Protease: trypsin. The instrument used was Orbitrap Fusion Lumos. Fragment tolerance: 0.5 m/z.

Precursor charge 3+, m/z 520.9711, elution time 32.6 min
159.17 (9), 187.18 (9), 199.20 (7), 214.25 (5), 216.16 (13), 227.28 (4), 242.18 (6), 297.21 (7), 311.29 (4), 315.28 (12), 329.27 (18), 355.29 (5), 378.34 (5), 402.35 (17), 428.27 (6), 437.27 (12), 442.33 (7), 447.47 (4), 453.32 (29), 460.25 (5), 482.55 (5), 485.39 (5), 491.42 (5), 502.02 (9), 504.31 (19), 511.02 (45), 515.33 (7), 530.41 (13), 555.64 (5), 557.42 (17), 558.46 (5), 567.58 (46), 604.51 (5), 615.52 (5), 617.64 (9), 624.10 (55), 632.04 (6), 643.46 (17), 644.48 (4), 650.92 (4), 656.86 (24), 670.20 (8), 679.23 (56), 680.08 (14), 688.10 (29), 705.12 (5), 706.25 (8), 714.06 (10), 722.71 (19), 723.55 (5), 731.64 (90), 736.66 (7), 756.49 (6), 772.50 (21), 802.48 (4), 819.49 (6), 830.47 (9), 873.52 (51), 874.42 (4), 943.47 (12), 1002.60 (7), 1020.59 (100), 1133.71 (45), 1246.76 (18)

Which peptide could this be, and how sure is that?
VSQLIFTELKSPAK
Estimated confidence: 99%

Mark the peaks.
315.28 -> y3, 402.35 -> y4, 530.41 -> y5, 643.46 -> y6, 772.50 -> y7, 873.52 -> y8, 437.27 -> y8^2, 1020.59 -> y9, 511.02 -> y9^2, 1133.71 -> y10, 567.58 -> y10^2, 688.10 -> y12^2, 731.64 -> y13^2, 187.18 -> b2, 428.27 -> b4, 1002.60 -> y9-H2O, 502.02 -> y9-H2O^2, 159.17 -> a2, 624.10 -> y11^2 or b11^2, 1246.76 -> y11 or b11, 644.48 -> y6+i, 874.42 -> y8+i

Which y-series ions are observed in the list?
y3, y4, y5, y6, y7, y8, y9, y10, y12 and y13.

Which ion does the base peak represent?
What appears at m/z 1020.59 is y9, namely the last 9 residues (FTELKSPAK), charge 1+.

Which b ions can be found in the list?
b2 and b4.